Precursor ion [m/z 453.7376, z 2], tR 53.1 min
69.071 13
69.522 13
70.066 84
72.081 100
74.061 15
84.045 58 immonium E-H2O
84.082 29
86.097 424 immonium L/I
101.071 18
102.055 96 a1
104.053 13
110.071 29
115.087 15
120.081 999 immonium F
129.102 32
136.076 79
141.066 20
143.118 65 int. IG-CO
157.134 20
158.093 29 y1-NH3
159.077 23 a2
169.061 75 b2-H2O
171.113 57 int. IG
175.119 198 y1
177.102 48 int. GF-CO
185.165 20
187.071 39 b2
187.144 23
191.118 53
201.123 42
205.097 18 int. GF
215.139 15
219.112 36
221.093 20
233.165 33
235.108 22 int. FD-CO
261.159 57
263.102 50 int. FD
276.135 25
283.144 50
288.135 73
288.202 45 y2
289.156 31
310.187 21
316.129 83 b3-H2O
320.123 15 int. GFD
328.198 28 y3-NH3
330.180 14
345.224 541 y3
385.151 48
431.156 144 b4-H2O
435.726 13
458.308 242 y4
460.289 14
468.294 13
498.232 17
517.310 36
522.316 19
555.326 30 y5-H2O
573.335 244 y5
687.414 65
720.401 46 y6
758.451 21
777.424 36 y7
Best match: EGFDIGIR [75%] / EGFDLGIR [25%]
The I/L forms fit the peaks equally well.
Precursor neutral mass: 905.461 Da

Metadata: Organism: Paracoccus denitrificans SD1. Recorded for this sample: material: cells. Enzyme used for proteolysis: trypsin. Setup: Orbitrap Exploris 480, HCD.